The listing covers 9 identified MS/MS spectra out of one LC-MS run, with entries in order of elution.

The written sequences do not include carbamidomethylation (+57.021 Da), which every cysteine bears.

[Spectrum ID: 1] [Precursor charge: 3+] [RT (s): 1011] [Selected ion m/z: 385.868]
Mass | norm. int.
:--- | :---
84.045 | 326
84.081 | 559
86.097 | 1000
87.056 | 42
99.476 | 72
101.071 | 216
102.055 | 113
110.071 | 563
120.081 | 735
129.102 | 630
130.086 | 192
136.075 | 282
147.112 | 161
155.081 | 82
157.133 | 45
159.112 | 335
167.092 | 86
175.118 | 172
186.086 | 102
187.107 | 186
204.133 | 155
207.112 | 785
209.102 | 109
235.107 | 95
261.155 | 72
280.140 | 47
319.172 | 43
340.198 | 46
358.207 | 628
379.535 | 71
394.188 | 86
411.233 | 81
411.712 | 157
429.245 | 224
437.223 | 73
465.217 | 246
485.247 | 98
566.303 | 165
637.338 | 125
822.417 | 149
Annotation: 84.045 is immonium Q-NH3, 84.081 is immonium K-NH3, 101.071 is immonium Q, 110.071 is immonium H, 120.081 is immonium F, 129.102 is y1-H2O+, 130.086 is y1-NH3+, 147.112 is y1+, 155.081 is internal PG, 159.112 is a2+, 186.086 is internal GQ, 187.107 is b2+, 204.133 is y2+, 207.112 is internal SF-CO, 209.102 is internal AH, 235.107 is internal SF, 261.155 is y3+, 280.140 is internal AHA, 319.172 is y7++, 340.198 is y4-H2O+, 358.207 is y4+, 411.712 is y9++, 429.245 is y5+, 485.247 is y10++, 566.303 is y6+, 637.338 is y7+, 822.417 is y9+
Putative IDs: {"VSFGQAHAPGGK": 0.99}
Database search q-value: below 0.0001 | Source protein: NADH:ubiquinone oxidoreductase intermediate-associated protein 30 domain-containing protein (PTTT1_LOCUS33728, A0A8J9SD32) | Species: Phaeodactylum tricornutum | Measured neutral mass: 1154.582 Da

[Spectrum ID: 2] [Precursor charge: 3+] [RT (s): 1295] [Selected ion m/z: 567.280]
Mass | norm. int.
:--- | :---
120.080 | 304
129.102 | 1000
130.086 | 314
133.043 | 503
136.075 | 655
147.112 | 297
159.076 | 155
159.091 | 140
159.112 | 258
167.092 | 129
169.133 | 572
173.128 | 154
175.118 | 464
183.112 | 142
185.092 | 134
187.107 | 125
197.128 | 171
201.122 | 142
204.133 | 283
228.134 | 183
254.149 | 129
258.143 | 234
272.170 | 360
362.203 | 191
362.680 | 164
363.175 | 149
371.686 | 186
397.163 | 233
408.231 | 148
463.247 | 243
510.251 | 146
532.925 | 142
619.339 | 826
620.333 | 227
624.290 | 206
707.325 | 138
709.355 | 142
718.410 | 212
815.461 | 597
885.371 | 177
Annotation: 129.102 is y1-H2O+, 130.086 is y1-NH3+, 133.043 is immonium C(cam), 147.112 is y1+, 254.149 is internal PVG, 258.143 is y2-NH3+, 362.203 is y3+, 363.175 is b6++, 397.163 is b3+, 408.231 is y8++, 463.247 is y4+, 510.251 is b4+, 619.339 is y6+, 624.290 is b5+, 707.325 is b6-H2O+, 718.410 is y7+, 815.461 is y8+, 885.371 is b7+
Putative IDs: {"VCHLNTCPVGVTSQK": 0.99}
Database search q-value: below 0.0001 | Source protein: Glutamate synthase subunit alpha (PTTT1_LOCUS3076, A0A8J9RYG8) | Species: Phaeodactylum tricornutum | Measured neutral mass: 1698.818 Da

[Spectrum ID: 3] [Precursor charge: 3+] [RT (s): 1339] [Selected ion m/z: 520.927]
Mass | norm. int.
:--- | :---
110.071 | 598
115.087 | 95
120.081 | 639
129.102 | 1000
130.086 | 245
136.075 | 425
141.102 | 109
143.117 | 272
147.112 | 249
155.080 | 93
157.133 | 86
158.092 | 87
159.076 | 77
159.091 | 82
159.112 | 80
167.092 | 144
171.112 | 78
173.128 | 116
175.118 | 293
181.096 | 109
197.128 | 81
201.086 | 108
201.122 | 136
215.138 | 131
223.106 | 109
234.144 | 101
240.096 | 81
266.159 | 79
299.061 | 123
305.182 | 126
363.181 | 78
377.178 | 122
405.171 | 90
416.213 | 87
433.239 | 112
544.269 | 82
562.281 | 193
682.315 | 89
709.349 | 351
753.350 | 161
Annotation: 110.071 is immonium H, 120.081 is immonium F, 129.102 is y1-H2O+, 130.086 is y1-NH3+, 143.117 is internal AV-CO, 147.112 is y1+, 159.076 is internal AS, 171.112 is internal AV, 201.086 is internal AE, 234.144 is y2+, 266.159 is b2+, 305.182 is y3+, 377.178 is b7++, 416.213 is y4-NH3+, 433.239 is y4+, 544.269 is y5-H2O+, 562.281 is y5+, 682.315 is b6+, 709.349 is y6+, 753.350 is b7+
Putative IDs: {"HKTDAEAVFEQASK": 0.99}
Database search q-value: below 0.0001 | Source protein: FAD-binding domain-containing protein (PTTT1_LOCUS5218, A0A8J9S087) | Species: Phaeodactylum tricornutum | Measured neutral mass: 1559.759 Da

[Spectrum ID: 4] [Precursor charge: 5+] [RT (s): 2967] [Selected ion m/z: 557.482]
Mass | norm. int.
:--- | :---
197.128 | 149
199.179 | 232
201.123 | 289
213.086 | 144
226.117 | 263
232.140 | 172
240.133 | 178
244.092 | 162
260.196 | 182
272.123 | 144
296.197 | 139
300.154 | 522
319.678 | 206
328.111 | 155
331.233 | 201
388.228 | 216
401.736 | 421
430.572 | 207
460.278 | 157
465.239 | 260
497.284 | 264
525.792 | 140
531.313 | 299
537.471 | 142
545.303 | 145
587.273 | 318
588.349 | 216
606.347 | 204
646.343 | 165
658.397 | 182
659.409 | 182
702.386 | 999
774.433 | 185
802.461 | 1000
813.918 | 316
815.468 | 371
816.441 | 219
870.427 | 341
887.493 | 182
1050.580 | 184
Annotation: 260.196 is y2+, 331.233 is y3+, 460.278 is y4+, 525.792 is y9++, 531.313 is y5+, 659.409 is y6+, 774.433 is y7+, 813.918 is y14++, 1050.580 is y9+
Putative IDs: {"TPDDKPINEFGFDEKYLDKAEAIK": 0.90}
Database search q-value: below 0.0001 | Source protein: inorganic diphosphatase (PTTT1_LOCUS15833, A0A8J9S6N0) | Species: Phaeodactylum tricornutum | Measured neutral mass: 2782.374 Da

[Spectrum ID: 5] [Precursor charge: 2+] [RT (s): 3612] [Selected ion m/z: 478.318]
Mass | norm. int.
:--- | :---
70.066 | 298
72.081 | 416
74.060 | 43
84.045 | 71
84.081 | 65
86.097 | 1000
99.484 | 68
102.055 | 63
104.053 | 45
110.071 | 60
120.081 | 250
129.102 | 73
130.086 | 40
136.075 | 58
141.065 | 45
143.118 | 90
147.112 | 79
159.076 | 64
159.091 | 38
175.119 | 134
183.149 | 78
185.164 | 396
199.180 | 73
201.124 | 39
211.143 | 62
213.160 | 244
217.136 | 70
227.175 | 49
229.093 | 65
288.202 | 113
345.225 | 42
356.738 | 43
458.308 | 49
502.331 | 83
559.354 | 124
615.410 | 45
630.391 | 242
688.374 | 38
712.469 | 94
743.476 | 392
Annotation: 72.081 is immonium V, 74.060 is immonium T, 86.097 is immonium L/I, 175.119 is y1+, 185.164 is a2+, 199.180 is internal LL-CO, 213.160 is b2+, 227.175 is internal LL, 345.225 is y3+, 458.308 is y4+, 559.354 is y5+, 630.391 is y6+, 743.476 is y7+
Putative IDs: {"VLLATLLGR": 0.99}
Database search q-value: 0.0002 | Source protein: Uncharacterized protein (PTTT1_LOCUS13474, A0A8J9SSF6) | Species: Phaeodactylum tricornutum | Measured neutral mass: 954.621 Da

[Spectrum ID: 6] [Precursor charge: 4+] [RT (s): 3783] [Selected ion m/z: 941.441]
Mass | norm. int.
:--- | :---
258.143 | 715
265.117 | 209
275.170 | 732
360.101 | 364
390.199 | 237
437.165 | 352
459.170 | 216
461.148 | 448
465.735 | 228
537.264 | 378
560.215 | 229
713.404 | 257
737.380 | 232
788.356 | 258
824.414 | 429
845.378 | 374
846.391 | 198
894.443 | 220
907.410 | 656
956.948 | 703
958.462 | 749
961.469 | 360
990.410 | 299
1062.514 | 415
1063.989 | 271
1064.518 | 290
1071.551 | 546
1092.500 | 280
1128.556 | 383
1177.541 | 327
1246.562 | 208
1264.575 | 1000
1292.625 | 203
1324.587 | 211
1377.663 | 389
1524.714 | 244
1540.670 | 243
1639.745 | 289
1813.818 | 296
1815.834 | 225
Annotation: 258.143 is y2-NH3+, 265.117 is internal YT, 275.170 is y2+, 360.101 is internal DED, 390.199 is y3+, 437.165 is internal GYTD, 459.170 is internal DEDV, 461.148 is internal TDED, 537.264 is y4+, 737.380 is y6+, 788.356 is b8+, 824.414 is y7+, 845.378 is b9+, 907.410 is y16++, 956.948 is y17++, 958.462 is b10+, 961.469 is y8+, 1062.514 is y9+, 1063.989 is y19++, 1071.551 is b11+, 1128.556 is b12+, 1177.541 is y10+, 1246.562 is y11-H2O+, 1264.575 is y11+, 1377.663 is y12+, 1524.714 is y13+, 1639.745 is y14+, 1813.818 is y16+
Putative IDs: {"AASEGPM(ox)KGILGYTDEDVVSSDFISDTHSSIFDQK": 0.99}
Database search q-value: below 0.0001 | Source protein: Glyceraldehyde-3-phosphate dehydrogenase (GapC4, Q2TSX2) | Species: Phaeodactylum tricornutum | Measured neutral mass: 3761.735 Da

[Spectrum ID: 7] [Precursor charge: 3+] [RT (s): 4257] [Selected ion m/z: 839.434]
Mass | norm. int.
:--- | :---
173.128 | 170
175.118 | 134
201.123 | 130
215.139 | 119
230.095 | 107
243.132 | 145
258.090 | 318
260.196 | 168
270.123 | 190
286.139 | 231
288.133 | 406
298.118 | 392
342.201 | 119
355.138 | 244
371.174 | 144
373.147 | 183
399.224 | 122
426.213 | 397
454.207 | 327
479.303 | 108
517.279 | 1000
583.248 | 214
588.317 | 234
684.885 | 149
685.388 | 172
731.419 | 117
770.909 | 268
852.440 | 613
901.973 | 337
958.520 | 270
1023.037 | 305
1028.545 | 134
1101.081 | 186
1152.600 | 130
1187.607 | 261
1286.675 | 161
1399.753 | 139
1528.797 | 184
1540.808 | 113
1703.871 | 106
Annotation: 215.139 is internal TI, 230.095 is internal PC-CO, 243.132 is internal EL, 258.090 is internal PC, 260.196 is y2+, 286.139 is internal GVE, 288.133 is a2+, 298.118 is b2-H2O+, 342.201 is internal VEL, 355.138 is b3-H2O+, 371.174 is internal PCL, 373.147 is b3+, 399.224 is internal GVEL, 454.207 is b4-H2O+, 517.279 is y4+, 583.248 is b5-H2O+, 588.317 is y5+, 684.885 is y12++, 685.388 is y12++ isotope, 770.909 is y14++, 852.440 is y15++, 901.973 is y16++, 958.520 is y17++, 1023.037 is y18++, 1028.545 is y9+, 1101.081 is y20++, 1540.808 is y14+, 1703.871 is y15+
Putative IDs: {"EWGVELVYGDLARPETIAPCLK": 0.99}
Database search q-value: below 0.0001 | Source protein: NmrA-like domain-containing protein (ycf39, A0A6B9XSA1) | Species: Phaeodactylum tricornutum | Measured neutral mass: 2515.280 Da

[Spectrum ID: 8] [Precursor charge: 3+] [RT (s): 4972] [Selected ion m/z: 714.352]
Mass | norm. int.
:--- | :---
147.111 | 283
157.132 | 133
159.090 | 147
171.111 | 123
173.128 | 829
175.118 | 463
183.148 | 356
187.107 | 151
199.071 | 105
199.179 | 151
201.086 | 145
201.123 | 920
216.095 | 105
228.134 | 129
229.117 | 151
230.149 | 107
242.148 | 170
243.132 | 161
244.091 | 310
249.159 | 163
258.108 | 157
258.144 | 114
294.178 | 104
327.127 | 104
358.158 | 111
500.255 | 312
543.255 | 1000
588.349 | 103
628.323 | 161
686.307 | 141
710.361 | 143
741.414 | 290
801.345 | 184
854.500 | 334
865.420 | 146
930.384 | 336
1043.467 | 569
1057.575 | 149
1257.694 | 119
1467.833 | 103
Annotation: 173.128 is a2+, 175.118 is y1+, 201.123 is b2+, 358.158 is internal LED, 500.255 is y4+, 801.345 is y7+, 930.384 is y8+, 1043.467 is y9+
Putative IDs: {"SLLQELEDAVLEDADSTHR": 0.90}
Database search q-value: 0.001 | Source protein: Membrane magnesium transporter (PTTT1_LOCUS50778, A0A8J9SJ09) | Species: Phaeodactylum tricornutum | Measured neutral mass: 2140.034 Da

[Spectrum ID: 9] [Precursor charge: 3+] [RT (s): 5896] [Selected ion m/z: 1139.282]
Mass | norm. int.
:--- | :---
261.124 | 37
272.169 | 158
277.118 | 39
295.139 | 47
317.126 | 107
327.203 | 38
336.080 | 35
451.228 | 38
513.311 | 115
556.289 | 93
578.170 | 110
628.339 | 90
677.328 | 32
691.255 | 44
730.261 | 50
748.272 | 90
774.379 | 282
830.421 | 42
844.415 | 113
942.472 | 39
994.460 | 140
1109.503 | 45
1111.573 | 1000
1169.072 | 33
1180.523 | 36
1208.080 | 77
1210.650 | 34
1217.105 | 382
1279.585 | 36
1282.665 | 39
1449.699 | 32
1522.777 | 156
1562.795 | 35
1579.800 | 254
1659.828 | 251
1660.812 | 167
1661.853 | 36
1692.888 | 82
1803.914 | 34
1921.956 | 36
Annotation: 272.169 is y2+, 317.126 is b3+, 327.203 is internal VLN, 513.311 is y4+, 556.289 is y10++, 628.339 is y5+, 844.415 is y7+, 942.472 is b10+, 1111.573 is y10+, 1210.650 is y11+, 1282.665 is b13+, 1522.777 is y14+, 1562.795 is y15-NH3+, 1579.800 is y15+, 1692.888 is y16+, 1803.914 is y17-NH3+
Putative IDs: {"GCVVGADIAVLNLVITQIGPNTVPGLTDDQIPR": 0.90}
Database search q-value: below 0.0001 | Source protein: 40S ribosomal protein S6 (PHATR_18559, B5Y4X4) | Species: Phaeodactylum tricornutum | Measured neutral mass: 3414.824 Da

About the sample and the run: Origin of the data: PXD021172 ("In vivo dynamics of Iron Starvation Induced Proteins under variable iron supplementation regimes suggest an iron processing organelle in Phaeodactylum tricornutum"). The sample was sourced from Phaeodactylum tricornutum. Conditions of this sample: material: cells. Enzyme: trypsin. MS used: Q Exactive Plus.